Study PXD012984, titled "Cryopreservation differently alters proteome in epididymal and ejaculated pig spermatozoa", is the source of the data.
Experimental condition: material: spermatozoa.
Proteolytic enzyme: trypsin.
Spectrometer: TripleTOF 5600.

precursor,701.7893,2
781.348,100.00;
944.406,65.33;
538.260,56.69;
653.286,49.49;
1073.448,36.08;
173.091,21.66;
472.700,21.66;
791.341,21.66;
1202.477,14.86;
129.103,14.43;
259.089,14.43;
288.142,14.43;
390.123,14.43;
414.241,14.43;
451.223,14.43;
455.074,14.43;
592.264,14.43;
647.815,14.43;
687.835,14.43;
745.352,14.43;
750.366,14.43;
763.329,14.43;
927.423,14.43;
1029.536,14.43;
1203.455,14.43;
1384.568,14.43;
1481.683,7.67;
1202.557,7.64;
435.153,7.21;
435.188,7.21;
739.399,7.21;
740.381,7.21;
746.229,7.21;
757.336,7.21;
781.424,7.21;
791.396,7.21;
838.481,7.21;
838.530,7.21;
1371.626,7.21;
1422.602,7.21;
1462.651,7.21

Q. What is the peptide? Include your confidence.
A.
1. EAEEYQDSFER, 99%

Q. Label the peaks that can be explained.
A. y3 at 451.223 | y4 at 538.260 | y5 at 653.286 | y6 at 781.348 | y7 at 944.406 | y7^2 at 472.700 | y8 at 1073.448 | y9 at 1202.477 | y6-H2O at 763.329 | a2 at 173.091 | internal-EE at 259.089

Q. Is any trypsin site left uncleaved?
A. No, none.